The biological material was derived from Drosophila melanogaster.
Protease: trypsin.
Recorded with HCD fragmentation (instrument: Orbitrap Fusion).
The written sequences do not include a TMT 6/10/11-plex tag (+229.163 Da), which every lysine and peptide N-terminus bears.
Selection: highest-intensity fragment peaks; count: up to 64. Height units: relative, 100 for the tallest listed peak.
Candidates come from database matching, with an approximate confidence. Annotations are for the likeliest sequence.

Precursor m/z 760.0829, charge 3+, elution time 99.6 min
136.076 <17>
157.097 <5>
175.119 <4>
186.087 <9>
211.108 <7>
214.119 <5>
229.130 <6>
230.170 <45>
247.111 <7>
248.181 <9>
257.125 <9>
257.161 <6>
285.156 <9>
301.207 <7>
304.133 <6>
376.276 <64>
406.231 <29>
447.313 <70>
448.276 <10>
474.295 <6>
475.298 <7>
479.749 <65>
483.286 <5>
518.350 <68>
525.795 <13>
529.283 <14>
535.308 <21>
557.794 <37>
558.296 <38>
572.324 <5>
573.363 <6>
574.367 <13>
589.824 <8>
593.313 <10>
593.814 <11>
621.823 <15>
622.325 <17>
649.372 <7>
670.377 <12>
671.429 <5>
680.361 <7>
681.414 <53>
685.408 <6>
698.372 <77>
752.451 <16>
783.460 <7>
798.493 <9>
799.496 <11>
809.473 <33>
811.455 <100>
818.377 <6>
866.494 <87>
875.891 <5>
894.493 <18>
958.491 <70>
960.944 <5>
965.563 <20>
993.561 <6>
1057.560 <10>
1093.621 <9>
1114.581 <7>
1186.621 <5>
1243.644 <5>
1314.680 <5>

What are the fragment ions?
- 376.276: y1
- 447.313: y2
- 518.350: y3
- 681.414: y4
- 752.451: y5
- 809.473: y6
- 866.494: y7
- 965.563: y8
- 483.286: y8^2+
- 1093.621: y10
- 301.207: b1
- 448.276: b2
- 535.308: b3
- 698.372: b4
- 811.455: b5
- 958.491: b6
- 1057.560: b7
- 1114.581: b8
- 680.361: b4-H2O
- 894.493: b6-CH4SO
- 993.561: b7-CH4SO
- 670.377: a4
- 783.460: a5
- 157.097: int. VG
- 186.087: int. GAG
- 214.119: int. VGG
- 247.111: int. M(ox)V
- 257.125: int. GAGA
- 285.156: int. VGAG
- 304.133: int. M(ox)VG
- 136.076: immonium Y
- 230.170: cleaved tag

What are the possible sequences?
AFSYLM(ox)VGAGAVGGAYAAK 99%

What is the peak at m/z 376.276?
m/z 376.276 is identified as y1, representing the last residue (K), charge 1+.

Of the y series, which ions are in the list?
y1, y2, y3, y4, y5, y6, y7, y8 and y10.

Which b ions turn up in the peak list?
b1, b2, b3, b4, b5, b6, b7 and b8.

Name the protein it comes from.
Cytochrome b-c1 complex subunit Rieske, mitochondrial (RFeSP, Q9VQ29), residues 68 to 86; number of other genes with the same peptide: 1.